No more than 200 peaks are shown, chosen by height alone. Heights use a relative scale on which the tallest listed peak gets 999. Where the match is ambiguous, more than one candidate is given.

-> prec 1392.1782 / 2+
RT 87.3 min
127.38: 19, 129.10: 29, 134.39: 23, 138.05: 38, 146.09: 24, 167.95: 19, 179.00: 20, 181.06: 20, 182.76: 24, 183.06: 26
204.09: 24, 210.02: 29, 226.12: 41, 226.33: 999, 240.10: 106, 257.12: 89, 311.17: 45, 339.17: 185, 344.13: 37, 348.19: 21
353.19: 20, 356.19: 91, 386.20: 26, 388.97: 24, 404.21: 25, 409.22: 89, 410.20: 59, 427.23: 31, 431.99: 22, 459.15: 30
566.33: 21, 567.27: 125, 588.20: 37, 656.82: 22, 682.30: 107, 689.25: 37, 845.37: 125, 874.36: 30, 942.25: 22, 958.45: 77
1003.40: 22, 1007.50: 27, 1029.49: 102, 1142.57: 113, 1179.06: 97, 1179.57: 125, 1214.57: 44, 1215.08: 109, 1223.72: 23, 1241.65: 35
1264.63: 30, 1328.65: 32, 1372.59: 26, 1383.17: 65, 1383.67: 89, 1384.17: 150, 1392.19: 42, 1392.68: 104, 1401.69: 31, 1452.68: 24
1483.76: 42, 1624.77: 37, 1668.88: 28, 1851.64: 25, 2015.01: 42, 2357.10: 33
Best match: QQVAPMDDETGKELVLALYDYQEK (prob. 99%)
Formula: C122H191N29O43S
Monoisotopic mass: 2782.3371 Da
Error: +1.7 ppm
Explained intensity: 54%
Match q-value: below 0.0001
Measured neutral mass: 2782.342 Da
Order not fixed by the main ion series: P5-D7, D8-T10, G11-K12, E13-L14, Q22-K24
Peak identities:
b3-NH3 339.17
precursor-H2O++ 2nd isotope 1384.17
y4 567.27
y6 845.37
y20++ isotope 1179.57
y9 1142.57
y21++ isotope 1215.08
y5 682.30
b2-NH3 240.10
y8 1029.49
y20++ 1179.06
b3 356.19
precursor-H2O++ isotope 1383.67
b4-H2O 409.22
b2 257.12
y7 958.45
precursor-H2O++ 1383.17
b4-NH3 410.20
y21++ 1214.57
y12 1483.76
int. PMDDET 689.25
int. PMDDE 588.20
int. PMD 344.13
y10 1241.65
b4 427.23
int. PMDD 459.15
y1-H2O 129.10
y14 1668.88
y17++ 1007.50
y3-H2O 386.20
y3 404.21
int. ALY 348.19

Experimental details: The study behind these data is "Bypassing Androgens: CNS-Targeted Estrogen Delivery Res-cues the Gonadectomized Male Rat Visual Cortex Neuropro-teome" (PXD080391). The sample analysed here came from Rattus norvegicus. Recorded for this sample: strain: Brown Norway; material: visual cortex. Proteins were subjected to digestion with trypsin. The experiment used Orbitrap Exploris 480 as its mass spectrometer.